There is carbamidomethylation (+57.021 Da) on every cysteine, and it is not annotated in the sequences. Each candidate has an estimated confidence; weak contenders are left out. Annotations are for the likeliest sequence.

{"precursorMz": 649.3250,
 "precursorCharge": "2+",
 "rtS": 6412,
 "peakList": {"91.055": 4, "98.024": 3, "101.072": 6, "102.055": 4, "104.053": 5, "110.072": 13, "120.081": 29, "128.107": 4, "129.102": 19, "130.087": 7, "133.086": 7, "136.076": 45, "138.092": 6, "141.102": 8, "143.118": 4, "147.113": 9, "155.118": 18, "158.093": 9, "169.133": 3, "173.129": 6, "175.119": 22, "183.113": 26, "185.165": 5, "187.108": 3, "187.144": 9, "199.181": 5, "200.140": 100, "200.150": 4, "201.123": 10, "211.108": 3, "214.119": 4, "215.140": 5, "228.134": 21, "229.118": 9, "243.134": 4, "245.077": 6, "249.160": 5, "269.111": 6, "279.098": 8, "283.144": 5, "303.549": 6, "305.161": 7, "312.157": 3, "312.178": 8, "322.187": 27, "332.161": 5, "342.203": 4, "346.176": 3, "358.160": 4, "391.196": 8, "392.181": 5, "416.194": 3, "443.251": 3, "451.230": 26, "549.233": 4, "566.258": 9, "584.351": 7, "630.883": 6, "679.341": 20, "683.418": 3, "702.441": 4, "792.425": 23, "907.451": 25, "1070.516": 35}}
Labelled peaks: {"175.119": "y1 +R", "322.187": "y2 +F", "451.230": "y3 +E", "566.258": "y4 +D", "679.341": "y5 +I", "792.425": "y6 +I", "907.451": "y7 +D", "1070.516": "y8 +Y", "228.134": "b2 +NL", "391.196": "b3 +Y", "158.093": "y1-NH3", "305.161": "y2-NH3", "549.233": "y4-NH3", "211.108": "b2-NH3", "200.140": "a2", "201.123": "int. DI-CO", "229.118": "int. DI", "245.077": "int. DE", "279.098": "int. YD", "342.203": "int. DII", "358.160": "int. IDE", "392.181": "int. LYD", "102.055": "E immonium", "120.081": "F immonium", "136.076": "Y immonium"}
Top hit: NLYDIIDEFR 99%
Elemental formula: C59H88N14O19
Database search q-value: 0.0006
Protein: Probable DNA-directed RNA polymerase subunit delta (rpoE, P66714)
Location: 32-41
Protein's organism: Staphylococcus aureus
Termini: one end was not made by the enzyme

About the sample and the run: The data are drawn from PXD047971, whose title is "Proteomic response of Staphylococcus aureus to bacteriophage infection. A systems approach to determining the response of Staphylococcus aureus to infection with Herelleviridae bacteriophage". The sample analysed here came from Staphylococcus aureus. Cells were lysed with lysostaphin and deoxycholate, reduced with TCEP, alkylated with chloroacetamide, precipitated with chloroform-methanol, digested with trypsin and desalted on C18. Analysis was by nanoLC reversed-phase C18 on a Q Exactive HF-X with nano-ESI. Recorded for this sample: strain: SA191REV (sequence type 239); material: cells; medium: LB. Digestion enzyme: trypsin.